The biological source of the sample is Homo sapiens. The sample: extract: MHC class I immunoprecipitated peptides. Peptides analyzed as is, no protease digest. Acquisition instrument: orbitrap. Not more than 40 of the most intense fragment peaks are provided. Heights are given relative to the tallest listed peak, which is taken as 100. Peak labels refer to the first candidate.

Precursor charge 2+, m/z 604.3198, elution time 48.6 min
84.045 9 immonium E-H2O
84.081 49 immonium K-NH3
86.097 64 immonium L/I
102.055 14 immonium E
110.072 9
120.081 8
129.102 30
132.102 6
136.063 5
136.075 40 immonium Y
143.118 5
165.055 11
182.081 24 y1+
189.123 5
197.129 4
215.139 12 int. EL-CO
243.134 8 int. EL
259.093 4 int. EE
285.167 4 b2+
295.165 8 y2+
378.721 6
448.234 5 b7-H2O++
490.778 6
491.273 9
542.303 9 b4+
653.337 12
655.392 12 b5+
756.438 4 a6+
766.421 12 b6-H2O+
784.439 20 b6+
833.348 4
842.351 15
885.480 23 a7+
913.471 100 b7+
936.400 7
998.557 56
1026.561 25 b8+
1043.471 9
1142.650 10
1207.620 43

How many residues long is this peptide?
Number of residues: 9.

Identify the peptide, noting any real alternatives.
RQKELEEIY (prob. 0.99)

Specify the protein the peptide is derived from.
Chromodomain-helicase-DNA-binding protein 1 (CHD1, O14646), residues 1060 to 1068; it is shared, with other genes numbering 1.

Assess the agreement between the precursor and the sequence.
Calculated m/z: 604.3195; error: +0.5 ppm.

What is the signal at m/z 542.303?
m/z 542.303 is labelled b4+, which refers to the first 4 residues (RQKE), charge 1+.

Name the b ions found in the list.
b2, b4, b5, b6, b7 and b8.